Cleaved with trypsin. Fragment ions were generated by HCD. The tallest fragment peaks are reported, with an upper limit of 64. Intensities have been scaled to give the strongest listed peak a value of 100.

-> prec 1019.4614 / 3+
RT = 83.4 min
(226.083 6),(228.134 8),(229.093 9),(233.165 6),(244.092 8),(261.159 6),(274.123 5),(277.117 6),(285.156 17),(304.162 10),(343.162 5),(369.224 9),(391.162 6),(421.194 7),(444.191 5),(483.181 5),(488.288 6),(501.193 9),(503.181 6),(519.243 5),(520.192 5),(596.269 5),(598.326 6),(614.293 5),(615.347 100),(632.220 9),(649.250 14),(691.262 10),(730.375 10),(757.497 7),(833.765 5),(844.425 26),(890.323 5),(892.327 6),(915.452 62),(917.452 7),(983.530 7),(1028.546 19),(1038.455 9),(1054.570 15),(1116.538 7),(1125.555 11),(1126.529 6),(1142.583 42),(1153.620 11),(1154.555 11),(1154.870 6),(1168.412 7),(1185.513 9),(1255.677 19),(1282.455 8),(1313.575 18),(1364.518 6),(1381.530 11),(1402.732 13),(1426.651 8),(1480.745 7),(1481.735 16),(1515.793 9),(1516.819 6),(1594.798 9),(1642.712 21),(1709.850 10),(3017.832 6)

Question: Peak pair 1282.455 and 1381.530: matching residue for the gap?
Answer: For a gap of 99.075, the match is valine (V), with residue mass 99.068.

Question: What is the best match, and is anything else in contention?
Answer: QDFEEN[Deamidated]GSMENVC[Carbamidomethyl]LFLNLANDPTIER
Estimated probability: 85%

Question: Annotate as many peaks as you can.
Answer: 226.083 b2-H2O, 228.134 int(LN), 233.165 int(LF-CO), 244.092 b2, 261.159 int(LF), 274.123 int(C[Carbamidomethyl]L), 277.117 int(FE), 304.162 y2, 343.162 int(ENV), 391.162 b3, 421.194 int(C[Carbamidomethyl]LF), 488.288 int(LFLN), 503.181 b4-NH3, 598.326 y5-NH3, 615.347 y5, 632.220 b5-NH3, 649.250 b5, 730.375 y6, 844.425 y7, 890.323 b8-H2O, 915.452 y8, 1028.546 y9, 1125.555 y10-NH3, 1142.583 y10, 1168.412 b10, 1255.677 y11, 1282.455 b11, 1364.518 b12-NH3, 1381.530 b12, 1402.732 y12, 1515.793 y13

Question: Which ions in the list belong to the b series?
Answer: b2, b3, b5, b10, b11 and b12.

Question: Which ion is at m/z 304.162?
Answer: m/z 304.162, ion y2, the last 2 residues (ER), charge 1+.

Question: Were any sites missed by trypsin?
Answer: It has none.